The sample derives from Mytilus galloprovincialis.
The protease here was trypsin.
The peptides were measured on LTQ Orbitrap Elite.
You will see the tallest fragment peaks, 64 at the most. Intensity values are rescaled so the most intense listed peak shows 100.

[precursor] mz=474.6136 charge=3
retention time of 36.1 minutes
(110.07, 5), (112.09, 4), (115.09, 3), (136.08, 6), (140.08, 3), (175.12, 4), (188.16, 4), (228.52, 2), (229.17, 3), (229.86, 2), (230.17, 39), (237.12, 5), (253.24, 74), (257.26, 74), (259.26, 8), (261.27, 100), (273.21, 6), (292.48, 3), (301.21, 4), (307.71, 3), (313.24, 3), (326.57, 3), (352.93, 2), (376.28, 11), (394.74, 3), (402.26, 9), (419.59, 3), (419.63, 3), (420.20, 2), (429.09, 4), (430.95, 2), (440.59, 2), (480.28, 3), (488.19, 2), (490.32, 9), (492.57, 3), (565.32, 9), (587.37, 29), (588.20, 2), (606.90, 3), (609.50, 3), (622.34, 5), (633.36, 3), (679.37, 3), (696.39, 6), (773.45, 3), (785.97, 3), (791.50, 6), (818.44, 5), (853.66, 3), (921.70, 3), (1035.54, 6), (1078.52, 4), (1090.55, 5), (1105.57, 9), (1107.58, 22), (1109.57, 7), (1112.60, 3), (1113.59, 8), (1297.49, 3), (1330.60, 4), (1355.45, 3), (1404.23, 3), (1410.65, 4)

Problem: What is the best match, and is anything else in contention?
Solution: [+229.1629]-ATYGGRPNK[+229.1629]
Probability correct: 0.99

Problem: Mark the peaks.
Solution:
Imm-R-NH3 112.09
Imm-Y 136.08
intact tag 230.17
a1 273.21
b1 301.21
y1 376.28
b2 402.26
y2 490.32
b3 565.32
y3 587.37
b4 622.34
b5 679.37
b6-NH3 818.44

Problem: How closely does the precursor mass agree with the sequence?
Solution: By calculation the m/z is 474.6137, which means an error of -0.2 ppm.

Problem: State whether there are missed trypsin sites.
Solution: The peptide contains none.

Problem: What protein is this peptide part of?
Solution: Erythrocyte membrane protein band 4.1 (MGAL_10B051816, A0A8B6ENJ2), residues 355 to 363.

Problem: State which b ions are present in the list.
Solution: b1, b2, b3, b4 and b5.